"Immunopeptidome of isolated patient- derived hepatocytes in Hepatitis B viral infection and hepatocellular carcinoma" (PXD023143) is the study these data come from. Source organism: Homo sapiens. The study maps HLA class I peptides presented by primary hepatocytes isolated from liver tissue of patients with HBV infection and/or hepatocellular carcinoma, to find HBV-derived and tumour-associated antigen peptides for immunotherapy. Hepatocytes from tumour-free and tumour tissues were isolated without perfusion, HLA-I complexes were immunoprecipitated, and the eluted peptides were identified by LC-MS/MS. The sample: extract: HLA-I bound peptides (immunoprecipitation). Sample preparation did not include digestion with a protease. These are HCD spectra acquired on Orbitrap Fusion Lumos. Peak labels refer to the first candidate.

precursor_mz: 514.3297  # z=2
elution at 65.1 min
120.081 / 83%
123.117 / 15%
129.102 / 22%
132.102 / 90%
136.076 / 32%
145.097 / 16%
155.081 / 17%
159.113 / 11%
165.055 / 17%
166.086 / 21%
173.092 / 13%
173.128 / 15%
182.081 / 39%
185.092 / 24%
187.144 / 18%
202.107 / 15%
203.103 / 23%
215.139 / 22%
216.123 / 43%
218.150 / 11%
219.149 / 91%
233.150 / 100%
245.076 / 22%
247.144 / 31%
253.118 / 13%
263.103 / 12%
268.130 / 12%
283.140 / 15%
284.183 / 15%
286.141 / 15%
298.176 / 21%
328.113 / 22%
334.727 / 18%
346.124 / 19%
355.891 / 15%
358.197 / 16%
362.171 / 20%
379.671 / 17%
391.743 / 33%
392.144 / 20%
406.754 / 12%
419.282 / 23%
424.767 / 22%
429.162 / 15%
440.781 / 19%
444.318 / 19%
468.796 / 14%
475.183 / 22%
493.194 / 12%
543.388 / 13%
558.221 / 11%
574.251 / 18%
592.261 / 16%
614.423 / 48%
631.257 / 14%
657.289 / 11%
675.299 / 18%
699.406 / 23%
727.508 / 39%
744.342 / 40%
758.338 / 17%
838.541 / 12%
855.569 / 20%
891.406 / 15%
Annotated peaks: {"129.102": "y1-H2O", "145.097": "a2", "155.081": "b2-H2O", "173.092": "b2", "218.150": "y2", "283.140": "b3-H2O", "444.318": "y4", "543.388": "y5", "614.423": "y6", "727.508": "y7", "838.541": "y8-NH3", "855.569": "y8"}
Peptide: ATQIAVLIAK
Match probability: 0.90
Molecular formula: C47H86N12O13; Monoisotopic mass: 1026.6437 Da; Precursor mass error: +1.1 ppm; Matched intensity: 16%; Bond coverage: 6 of 9; Source protein: Importin-11 (IPO11, Q9UI26); Position in protein: 106-115; Residues whose order the peaks leave open: A1-T2, A9-K10